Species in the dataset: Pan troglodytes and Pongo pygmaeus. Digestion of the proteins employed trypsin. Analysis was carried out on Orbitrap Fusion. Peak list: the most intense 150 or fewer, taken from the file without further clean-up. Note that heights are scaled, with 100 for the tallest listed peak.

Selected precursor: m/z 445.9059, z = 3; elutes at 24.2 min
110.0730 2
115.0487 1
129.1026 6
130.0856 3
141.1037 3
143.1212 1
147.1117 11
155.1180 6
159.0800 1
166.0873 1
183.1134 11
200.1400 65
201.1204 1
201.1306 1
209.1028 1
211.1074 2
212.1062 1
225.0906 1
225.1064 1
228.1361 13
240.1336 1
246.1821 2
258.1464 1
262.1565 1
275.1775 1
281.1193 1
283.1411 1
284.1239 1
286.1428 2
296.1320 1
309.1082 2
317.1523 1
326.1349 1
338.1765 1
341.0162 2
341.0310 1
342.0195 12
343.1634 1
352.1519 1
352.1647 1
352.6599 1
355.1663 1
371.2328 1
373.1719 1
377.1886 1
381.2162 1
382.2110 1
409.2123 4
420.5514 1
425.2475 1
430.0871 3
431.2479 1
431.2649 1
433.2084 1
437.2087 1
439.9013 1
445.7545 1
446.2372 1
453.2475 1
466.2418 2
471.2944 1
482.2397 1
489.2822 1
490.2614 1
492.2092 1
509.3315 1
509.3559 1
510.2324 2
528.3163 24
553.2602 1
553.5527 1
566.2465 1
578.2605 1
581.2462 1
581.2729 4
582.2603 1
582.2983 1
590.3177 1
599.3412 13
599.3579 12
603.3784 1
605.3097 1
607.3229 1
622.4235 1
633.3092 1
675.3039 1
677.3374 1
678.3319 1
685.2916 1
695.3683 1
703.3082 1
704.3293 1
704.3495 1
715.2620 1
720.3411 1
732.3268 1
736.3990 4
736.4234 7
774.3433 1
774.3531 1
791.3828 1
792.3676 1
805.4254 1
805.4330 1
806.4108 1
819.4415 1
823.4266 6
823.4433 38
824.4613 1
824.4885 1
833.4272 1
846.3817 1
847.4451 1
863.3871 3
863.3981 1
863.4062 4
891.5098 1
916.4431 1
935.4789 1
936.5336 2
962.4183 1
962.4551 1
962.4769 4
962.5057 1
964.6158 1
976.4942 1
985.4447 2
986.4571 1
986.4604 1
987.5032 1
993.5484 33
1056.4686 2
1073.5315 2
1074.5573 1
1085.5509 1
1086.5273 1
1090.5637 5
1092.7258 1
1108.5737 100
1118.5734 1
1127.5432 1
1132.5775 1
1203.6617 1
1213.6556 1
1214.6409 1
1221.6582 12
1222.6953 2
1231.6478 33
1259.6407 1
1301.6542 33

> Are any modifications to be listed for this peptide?
No reportable modification.

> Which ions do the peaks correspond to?
110.0730 -> immonium H; 129.1026 -> y1-18; 130.0856 -> y1-17; 147.1117 -> y1; 200.1400 -> a2; 209.1028 -> int HA; 211.1074 -> b2-17; 228.1361 -> b2; 240.1336 -> int GIS-18; 246.1821 -> y2; 258.1464 -> int GIS; 283.1411 -> int APN; 286.1428 -> int LDG; 326.1349 -> b3-17; 343.1634 -> b3; 373.1719 -> int DGIS; 382.2110 -> int PNAV; 431.2649 -> y4; 439.9013 -> parent-18^3; 528.3163 -> y5; 582.2983 -> b6-18; 599.3579 -> y6; 720.3411 -> b7-17; 736.3990 -> y7; 791.3828 -> b8-17; 805.4330 -> y8-18; 806.4108 -> y8-17; 823.4433 -> y8; 936.5336 -> y9; 993.5484 -> y10; 1090.5637 -> y11-18; 1108.5737 -> y11; 1203.6617 -> y12-18; 1221.6582 -> y12

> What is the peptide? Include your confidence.
1. NLDGISHAPNAVK (0.99)

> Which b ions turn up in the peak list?
b2 and b3.

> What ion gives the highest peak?
That peak, m/z 1108.5737, is y11: the last 11 residues (DGISHAPNAVK), charge 1+.

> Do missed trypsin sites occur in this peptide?
No, none.